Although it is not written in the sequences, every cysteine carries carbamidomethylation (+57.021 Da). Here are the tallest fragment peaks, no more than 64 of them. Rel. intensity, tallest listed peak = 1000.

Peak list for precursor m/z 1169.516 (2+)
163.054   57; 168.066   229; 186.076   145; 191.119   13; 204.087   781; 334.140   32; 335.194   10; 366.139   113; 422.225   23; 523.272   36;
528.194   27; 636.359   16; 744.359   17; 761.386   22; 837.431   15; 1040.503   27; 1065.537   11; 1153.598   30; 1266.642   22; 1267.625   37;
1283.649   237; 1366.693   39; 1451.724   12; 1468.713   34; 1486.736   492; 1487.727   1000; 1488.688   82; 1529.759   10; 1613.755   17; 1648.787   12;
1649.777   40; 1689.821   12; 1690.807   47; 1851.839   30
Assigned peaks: y_3 at 335.194; y_4 at 422.225; y_5 at 523.272; y_6 at 636.359; y_8 at 837.431; y_10 at 1065.537; b_3 at 334.140; b_7 at 761.386; b_7-NH3 at 744.359; a_2 at 191.119; HexNAc-2H2O at 168.066; HexNAc-H2O at 186.076; HexNAc at 204.087; HexHexNAc at 366.139; Hex2HexNAc at 528.194; Y0 at 1283.649; Y1 at 1486.736; Y2 at 1689.821; Y3 at 1851.839
Candidates, best first:
1) AFDISN[Glycan:HexNAc2Hex4]LTSSTK (probable, 90%)
Molecular formula: C95H156N16O51
Share of listed intensity explained: 61%
Backbone bonds with an ion: 7 of 11
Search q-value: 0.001
Source protein: Pyrroloquinoline quinone-dependent pyranose dehydrogenase beta-propeller domain-containing protein (SMACR_09305, A0A8S8ZWW0)
Residues: 189-200
Precursor neutral mass: 2337.017 Da
Residues whose order the peaks leave open: A1-F2, S5-N6, S10-K12

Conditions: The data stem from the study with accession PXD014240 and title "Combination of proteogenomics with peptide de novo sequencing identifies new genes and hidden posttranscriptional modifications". The analysed material came from Sordaria macrospora. Sample conditions: strain: R19027 (wild type); genotype: wild type; genome: PRJNA391581; material: mycelium; time: 7 days; medium: BMM liquid medium; method: trypsin digestion, pH 8. Digestion: trypsin.